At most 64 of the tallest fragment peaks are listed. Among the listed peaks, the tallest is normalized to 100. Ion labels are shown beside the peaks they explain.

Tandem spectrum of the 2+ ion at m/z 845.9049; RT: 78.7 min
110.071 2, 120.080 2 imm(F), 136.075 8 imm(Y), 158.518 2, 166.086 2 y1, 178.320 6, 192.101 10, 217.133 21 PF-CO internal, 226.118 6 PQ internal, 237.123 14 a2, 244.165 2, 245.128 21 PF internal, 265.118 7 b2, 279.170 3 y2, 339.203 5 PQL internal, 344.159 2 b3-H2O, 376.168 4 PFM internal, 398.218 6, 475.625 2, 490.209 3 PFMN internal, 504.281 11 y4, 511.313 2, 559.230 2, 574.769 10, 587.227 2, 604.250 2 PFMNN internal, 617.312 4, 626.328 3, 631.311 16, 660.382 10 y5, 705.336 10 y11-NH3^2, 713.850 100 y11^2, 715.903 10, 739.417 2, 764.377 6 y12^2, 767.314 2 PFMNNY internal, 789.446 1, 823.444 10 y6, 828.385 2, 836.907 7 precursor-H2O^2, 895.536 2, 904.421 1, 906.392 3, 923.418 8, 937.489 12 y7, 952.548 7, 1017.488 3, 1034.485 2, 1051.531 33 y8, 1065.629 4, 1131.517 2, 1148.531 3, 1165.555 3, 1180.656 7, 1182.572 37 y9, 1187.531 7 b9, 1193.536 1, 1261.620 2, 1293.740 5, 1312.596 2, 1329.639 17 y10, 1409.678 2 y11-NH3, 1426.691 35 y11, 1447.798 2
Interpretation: YTPFMNNYRPQLF (confidence 99%)
Modified residues: none
Formula: C80H111N19O20S
Share of listed intensity explained: 74%
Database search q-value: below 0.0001
Neutral mass: 1689.795 Da
Specificity: one end was not made by the enzyme

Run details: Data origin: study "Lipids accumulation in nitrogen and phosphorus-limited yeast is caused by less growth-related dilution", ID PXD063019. The study's record names Yarrowia lipolytica and Rhodotorula toruloides. Conditions of this sample: strain: IFO0880; material: cells; method: label-free data-dependent acquisition, Orbitrap Fusion Lumos. Protein cleavage by trypsin. Fragmentation was done with HCD.